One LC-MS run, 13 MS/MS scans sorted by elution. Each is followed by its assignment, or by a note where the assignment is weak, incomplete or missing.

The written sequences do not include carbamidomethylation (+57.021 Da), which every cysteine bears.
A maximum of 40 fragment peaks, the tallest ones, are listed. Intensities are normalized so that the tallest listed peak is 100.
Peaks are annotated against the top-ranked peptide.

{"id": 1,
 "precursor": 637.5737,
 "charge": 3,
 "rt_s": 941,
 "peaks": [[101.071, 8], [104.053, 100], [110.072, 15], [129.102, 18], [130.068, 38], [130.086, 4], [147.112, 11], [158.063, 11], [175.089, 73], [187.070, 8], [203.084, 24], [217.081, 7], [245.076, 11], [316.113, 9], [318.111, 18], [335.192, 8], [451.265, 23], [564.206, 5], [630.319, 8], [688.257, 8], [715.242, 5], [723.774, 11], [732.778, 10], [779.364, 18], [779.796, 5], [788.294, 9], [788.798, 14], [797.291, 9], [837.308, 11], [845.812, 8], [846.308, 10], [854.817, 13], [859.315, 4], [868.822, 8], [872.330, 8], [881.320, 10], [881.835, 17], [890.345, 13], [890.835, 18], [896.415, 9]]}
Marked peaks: 147.112 y1 +K, 335.192 y3 +ST, 630.319 y6 +GTH, 896.415 y8 +HE, 732.778 y14^2+, 854.817 y16^2+ +DE, 890.345 y17^2+ +A, 203.084 b2 +MA, 318.111 b3 +D, 129.102 y1-H2O, 130.086 y1-NH3, 688.257 y13-H2O^2+, 723.774 y14-H2O^2+, 788.294 y15-H2O^2+, 788.798 y15-NH3^2+, 845.812 y16-H2O^2+, 846.308 y16-NH3^2+, 175.089 a2, 187.070 AD internal, 217.081 DE-CO internal, 245.076 DE internal, 316.113 ADE internal, 104.053 imm(M), 110.072 imm(H)
Peptide: MADEAGSEADHEGTHSTK with a calcium ion in place of two protons (+37.947 Da) (unlocalised)
Match confidence: 0.40

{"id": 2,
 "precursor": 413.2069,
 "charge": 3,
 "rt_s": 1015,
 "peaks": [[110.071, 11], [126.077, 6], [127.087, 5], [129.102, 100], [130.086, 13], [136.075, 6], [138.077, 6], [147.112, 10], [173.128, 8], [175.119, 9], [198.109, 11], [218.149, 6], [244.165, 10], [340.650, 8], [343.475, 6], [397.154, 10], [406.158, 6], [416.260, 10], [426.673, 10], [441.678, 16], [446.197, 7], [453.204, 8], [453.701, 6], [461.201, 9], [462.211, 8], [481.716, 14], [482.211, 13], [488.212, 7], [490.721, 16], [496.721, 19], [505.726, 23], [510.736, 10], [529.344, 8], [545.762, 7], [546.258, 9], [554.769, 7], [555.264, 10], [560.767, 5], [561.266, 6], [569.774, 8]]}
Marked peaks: 147.112 y1 +K, 218.149 y2 +A, 462.211 y8^2+, 505.726 y9^2+ +S, 569.774 y10^2+ +K, 510.736 b9^2+, 546.258 b10^2+ +A, 129.102 y1-H2O, 130.086 y1-NH3, 340.650 y6-NH3^2+, 453.204 y8-H2O^2+, 453.701 y8-NH3^2+, 496.721 y9-H2O^2+, 560.767 y10-H2O^2+, 561.266 y10-NH3^2+
Peptide: VKSPELQAEAK plus a calcium ion in place of two protons (+37.947 Da), site not determined
Match confidence: 0.90
Protein match: Apolipoprotein A-II (APOA2, P02652)

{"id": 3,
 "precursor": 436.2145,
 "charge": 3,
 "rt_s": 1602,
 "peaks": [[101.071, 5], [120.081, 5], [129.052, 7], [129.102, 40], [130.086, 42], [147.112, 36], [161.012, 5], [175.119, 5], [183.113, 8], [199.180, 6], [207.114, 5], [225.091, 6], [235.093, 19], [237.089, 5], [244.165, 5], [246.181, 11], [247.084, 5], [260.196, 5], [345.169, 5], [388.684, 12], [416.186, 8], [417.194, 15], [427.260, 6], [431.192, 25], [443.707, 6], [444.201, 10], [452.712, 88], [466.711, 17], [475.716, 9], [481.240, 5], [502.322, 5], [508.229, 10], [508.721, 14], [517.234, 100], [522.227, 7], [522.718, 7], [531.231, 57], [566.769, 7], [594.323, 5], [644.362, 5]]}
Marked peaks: none made
Peptide: no confident match

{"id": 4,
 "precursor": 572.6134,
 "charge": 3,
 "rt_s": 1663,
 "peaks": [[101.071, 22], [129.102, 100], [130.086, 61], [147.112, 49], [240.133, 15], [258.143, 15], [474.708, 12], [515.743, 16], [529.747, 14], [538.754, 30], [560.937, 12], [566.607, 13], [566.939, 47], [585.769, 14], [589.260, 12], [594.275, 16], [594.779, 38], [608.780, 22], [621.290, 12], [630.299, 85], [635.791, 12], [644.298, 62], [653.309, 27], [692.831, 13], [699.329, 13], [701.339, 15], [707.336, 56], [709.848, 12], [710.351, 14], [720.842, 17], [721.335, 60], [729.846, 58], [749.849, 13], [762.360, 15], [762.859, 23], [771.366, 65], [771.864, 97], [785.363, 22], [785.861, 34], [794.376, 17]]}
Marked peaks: none made
Peptide: unknown

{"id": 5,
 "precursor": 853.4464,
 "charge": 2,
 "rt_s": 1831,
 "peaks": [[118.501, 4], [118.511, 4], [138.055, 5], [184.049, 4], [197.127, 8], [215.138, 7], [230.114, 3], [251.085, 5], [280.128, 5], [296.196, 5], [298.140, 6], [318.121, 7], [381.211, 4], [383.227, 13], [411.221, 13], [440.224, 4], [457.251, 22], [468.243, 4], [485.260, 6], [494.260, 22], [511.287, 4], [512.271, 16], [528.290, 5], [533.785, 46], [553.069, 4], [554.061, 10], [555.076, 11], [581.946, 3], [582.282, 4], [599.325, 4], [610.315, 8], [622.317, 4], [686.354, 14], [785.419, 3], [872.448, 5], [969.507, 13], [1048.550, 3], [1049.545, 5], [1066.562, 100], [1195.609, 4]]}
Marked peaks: 511.287 b5, 1048.550 y8-NH3, 494.260 b5-NH3, 622.317 b6-H2O, 1049.545 y8-NH3 isotope
Peptide: NVPVTEENKKEYVR picked at isotope +1
Match confidence: 0.35
Competing matches: NVPVTEEN[+0.9840]KKEYVR - 0.20
A deamidated peptide is hard to tell from a heavier isotope of the unmodified one.

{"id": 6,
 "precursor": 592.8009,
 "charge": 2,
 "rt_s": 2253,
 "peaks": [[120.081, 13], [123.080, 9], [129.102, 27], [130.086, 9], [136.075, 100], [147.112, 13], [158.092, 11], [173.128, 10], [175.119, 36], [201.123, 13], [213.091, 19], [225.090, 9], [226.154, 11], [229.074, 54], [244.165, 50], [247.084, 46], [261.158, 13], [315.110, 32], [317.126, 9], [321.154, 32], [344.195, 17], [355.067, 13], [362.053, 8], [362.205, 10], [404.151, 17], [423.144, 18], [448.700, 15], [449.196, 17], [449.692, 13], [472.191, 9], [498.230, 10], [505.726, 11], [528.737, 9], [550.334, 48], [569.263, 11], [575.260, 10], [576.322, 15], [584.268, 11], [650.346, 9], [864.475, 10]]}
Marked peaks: 147.112 y1 +K, 244.165 y2 +P, 650.346 y6, 864.475 y8 +TL, 129.102 y1-H2O, 130.086 y1-NH3, 226.154 y2-H2O, 404.151 b4-H2O, 136.075 imm(Y)
Peptide: [+43.0058]-GGYTLVSGYPK
Match confidence: 0.30

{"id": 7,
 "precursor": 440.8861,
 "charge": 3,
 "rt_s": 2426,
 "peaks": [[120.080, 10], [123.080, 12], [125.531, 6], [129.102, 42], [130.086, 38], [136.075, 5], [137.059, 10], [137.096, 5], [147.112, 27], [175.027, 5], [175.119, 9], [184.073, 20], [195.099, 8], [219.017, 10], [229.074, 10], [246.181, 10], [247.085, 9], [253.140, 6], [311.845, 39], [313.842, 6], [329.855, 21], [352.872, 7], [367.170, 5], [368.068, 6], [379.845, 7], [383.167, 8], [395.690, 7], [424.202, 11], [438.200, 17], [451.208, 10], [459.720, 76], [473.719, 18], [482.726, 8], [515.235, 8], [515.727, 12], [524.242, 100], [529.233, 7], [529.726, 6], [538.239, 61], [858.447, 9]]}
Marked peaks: 147.112 y1 +K, 367.170 b6^2+, 129.102 y1-H2O, 130.086 y1-NH3
Peptide: MKDRDSANSAPK picked at isotope +1
Match confidence: 0.25
Competing matches: KNNFGN[+0.9840]GRQER - 0.05
Another sequence also explains some of the peaks.

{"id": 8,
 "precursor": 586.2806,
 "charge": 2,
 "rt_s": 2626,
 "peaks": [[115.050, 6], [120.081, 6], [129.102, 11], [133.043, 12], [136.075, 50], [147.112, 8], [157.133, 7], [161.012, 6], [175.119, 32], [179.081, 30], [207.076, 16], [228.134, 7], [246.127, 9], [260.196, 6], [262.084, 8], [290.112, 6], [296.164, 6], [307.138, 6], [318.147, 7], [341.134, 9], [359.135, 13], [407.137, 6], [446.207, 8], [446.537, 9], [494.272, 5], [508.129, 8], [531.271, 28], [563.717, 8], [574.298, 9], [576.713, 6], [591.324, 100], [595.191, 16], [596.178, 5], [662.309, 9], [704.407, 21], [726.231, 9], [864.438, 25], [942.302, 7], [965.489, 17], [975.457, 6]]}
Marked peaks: 175.119 y1 +R, 494.272 y4 +GYV, 591.324 y5 +P, 296.164 y5^2+, 704.407 y6 +L, 864.438 y7 +C, 965.489 y8 +T, 207.076 b1 +[+43.0058]-Y, 574.298 y5-NH3, 290.112 b2-H2O, 179.081 a1, 262.084 TC internal, 318.147 PGY internal, 133.043 imm(C(cam)), 136.075 imm(Y)
Peptide: [+43.0058]-YTCLPGYVR
Match confidence: 0.90
Monoisotopic mass: 1170.5492 Da; Error: -2.2 ppm; Protein match: C4b-binding protein alpha chain (C4BPA, P04003)

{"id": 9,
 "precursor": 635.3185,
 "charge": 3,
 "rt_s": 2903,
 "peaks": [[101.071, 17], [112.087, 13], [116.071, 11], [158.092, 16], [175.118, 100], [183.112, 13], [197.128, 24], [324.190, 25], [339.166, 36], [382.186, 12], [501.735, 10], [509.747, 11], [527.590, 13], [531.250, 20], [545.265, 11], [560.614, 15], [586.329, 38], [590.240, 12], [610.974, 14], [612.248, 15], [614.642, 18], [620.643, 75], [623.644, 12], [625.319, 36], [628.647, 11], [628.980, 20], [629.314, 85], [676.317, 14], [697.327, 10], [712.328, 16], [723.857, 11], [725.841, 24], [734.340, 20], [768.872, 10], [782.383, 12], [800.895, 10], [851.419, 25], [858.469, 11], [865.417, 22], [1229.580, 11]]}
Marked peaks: none made
Peptide: no reliable match

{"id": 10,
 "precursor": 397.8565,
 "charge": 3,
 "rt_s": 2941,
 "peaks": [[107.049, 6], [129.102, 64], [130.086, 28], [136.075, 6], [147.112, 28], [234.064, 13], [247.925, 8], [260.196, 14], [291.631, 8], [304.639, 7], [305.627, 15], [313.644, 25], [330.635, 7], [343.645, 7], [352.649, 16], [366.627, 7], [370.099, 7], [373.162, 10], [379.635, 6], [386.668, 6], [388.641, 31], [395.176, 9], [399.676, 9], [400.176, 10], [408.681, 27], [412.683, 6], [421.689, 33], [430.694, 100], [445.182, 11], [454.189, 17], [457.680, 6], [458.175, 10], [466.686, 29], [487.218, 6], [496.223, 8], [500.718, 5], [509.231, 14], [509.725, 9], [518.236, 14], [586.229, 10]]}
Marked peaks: 147.112 y1 +K, 129.102 y1-H2O, 130.086 y1-NH3, 136.075 imm(Y)
Peptide: KDITKEEYK + a calcium ion in place of two protons (+37.947 Da) (site open)
Match confidence: 0.35
Competing matches: PDM[+15.9949]QLESDLK - 0.15
Another sequence also explains some of the peaks.

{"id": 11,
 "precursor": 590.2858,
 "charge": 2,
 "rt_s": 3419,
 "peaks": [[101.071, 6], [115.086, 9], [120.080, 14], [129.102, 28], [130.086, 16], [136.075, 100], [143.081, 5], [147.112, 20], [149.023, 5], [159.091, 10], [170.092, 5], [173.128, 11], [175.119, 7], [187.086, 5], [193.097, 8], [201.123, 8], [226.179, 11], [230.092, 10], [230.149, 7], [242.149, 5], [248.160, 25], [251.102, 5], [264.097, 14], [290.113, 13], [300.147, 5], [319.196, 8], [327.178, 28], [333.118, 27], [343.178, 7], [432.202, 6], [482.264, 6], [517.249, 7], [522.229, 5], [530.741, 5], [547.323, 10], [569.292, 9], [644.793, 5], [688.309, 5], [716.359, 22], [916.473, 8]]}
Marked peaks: 147.112 y1 +K, 248.160 y2 +T, 319.196 y3 +A, 482.264 y4 +Y, 569.292 y5 +S, 716.359 y6 +F, 916.473 y8 +SI, 264.097 b2 +[+43.0058]-GY, 129.102 y1-H2O, 130.086 y1-NH3, 230.149 y2-H2O, 333.118 b3-H2O, 173.128 SI-CO internal, 201.123 SI internal, 251.102 YS internal, 120.080 imm(F), 136.075 imm(Y)
Peptide: [+43.0058]-GYSIFSYATK
Match confidence: 0.80

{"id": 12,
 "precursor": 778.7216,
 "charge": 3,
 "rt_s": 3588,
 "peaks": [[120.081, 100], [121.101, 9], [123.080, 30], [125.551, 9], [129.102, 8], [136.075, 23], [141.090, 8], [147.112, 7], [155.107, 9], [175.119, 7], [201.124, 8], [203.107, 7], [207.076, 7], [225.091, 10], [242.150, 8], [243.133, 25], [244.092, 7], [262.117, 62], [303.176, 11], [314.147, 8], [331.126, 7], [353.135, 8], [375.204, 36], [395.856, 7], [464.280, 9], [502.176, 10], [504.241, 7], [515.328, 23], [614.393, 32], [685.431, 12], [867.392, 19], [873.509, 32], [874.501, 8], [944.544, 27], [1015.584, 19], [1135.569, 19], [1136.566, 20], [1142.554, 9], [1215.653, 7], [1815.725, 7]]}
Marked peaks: 175.119 y1 +R, 303.176 y3 +AG, 515.328 y5 +VI, 614.393 y6 +V, 685.431 y7 +A, 873.509 y9 +ST, 944.544 y10 +A, 1015.584 y11 +A, 1215.653 y13 +EA, 262.117 b2 +[+43.0058]-AF, 375.204 b3 +L, 504.241 b4 +E, 242.150 IAG internal, 243.133 LE internal, 244.092 NE internal, 120.081 imm(F)
Peptide: [+43.0058]-AFLEVNEEGSEAAASTAVVIAGR
Match confidence: 0.90
Monoisotopic mass: 2333.1499 Da; Error: -3.0 ppm; Protein match: Antithrombin-III (SERPINC1, P01008)

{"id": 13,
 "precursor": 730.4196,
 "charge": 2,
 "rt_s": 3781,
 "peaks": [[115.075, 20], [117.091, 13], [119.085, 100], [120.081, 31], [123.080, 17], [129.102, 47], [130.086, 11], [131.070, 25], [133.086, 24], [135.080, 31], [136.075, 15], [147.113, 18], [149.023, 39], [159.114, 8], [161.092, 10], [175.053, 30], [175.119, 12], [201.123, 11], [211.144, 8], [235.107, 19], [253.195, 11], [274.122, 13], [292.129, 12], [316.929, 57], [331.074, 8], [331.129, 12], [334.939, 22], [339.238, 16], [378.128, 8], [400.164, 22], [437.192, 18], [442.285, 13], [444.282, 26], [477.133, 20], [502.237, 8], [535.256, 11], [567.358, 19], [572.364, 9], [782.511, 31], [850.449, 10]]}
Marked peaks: 147.113 y1 +K, 444.282 y4 +PTV, 782.511 y7 +PLK, 175.053 b1 +[+43.0058]-M, 274.122 b2 +V, 129.102 y1-H2O, 130.086 y1-NH3, 400.164 b4-H2O, 292.129 SGF internal, 339.238 PLK internal, 120.081 imm(F)
Peptide: [+43.0058]-MVSGFIPLKPTVK
Match confidence: 0.40

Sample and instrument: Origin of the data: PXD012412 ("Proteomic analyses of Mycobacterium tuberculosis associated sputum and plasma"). The study's record names Mycobacterium tuberculosis and Homo sapiens. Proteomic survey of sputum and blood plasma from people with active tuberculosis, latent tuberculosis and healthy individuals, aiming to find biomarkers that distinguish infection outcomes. Sample conditions: material: blood plasma; extract: FASP tryptic digest. Digestion protease: trypsin. Precursors were fragmented using HCD; instrument: Q Exactive.